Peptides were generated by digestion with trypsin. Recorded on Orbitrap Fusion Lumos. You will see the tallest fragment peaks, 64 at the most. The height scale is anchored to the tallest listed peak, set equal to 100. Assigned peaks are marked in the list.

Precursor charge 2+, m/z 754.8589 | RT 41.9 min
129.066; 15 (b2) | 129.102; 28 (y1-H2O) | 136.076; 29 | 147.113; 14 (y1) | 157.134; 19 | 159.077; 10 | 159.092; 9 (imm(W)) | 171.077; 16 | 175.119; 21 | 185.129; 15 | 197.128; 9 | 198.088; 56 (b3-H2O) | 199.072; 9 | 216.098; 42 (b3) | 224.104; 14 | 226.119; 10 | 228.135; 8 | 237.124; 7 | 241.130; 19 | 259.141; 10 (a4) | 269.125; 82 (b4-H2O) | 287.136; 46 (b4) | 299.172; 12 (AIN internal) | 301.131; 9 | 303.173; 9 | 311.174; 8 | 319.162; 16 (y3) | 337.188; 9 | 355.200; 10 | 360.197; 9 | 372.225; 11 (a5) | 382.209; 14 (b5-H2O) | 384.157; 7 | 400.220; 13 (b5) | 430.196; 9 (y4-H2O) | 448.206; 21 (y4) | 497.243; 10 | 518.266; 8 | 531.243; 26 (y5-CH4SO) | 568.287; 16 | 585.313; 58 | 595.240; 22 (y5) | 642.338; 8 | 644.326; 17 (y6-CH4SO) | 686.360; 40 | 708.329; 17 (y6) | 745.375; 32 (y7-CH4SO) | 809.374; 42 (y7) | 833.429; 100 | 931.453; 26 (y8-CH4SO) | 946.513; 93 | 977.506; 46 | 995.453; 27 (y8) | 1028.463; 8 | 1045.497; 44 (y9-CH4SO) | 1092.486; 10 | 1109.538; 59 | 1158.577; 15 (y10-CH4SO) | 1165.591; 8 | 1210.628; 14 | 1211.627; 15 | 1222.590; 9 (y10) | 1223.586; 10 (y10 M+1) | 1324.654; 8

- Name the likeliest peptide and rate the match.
  GASAINWTLM(ox)EGDK, 0.99